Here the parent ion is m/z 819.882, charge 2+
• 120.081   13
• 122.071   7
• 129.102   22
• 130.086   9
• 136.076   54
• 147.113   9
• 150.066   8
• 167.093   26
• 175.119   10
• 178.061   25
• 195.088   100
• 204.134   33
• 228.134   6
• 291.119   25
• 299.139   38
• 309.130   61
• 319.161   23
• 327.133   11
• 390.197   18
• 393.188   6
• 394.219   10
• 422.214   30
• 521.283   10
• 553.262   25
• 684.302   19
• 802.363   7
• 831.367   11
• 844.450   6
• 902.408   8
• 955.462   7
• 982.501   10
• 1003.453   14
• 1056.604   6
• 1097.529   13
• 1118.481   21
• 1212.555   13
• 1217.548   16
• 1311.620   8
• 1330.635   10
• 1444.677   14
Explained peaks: 147.11 (y1+ +K) | 204.13 (y2+ +G) | 319.16 (y3+ +D) | 390.20 (y4+ +A) | 553.26 (y5+ +Y) | 684.30 (y6+ +M) | 831.37 (y7+ +F) | 902.41 (y8+ +A) | 1003.45 (y9+ +T) | 1118.48 (y10+ +D) | 1217.55 (y11+ +V) | 1330.64 (y12+ +L) | 1444.68 (y13+ +N) | 195.09 (b2+ +GH) | 309.13 (b3+ +N) | 422.21 (b4+ +L) | 521.28 (b5+ +V) | 955.46 (b9+) | 129.10 (y1-H2O+) | 130.09 (y1-NH3+) | 291.12 (b3-H2O+) | 167.09 (a2+) | 394.22 (a4+) | 228.13 (NL internal) | 120.08 (F immonium) | 136.08 (Y immonium)
Suggested sequence: GHNLVDTAFMYADGK [99%]
Molecular formula: C72H107N19O23S | Calculated mass: 1637.7508 Da | Share of listed intensity explained: 78% | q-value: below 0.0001 | Observed mass: 1637.749 Da | Order not shown by the fragments: G1-H2

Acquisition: The sample originates from Dicentrarchus labrax. The sample: material: liver; time: 85 days of feeding. The proteins were cleaved with trypsin. The instrument in this experiment was Q Exactive.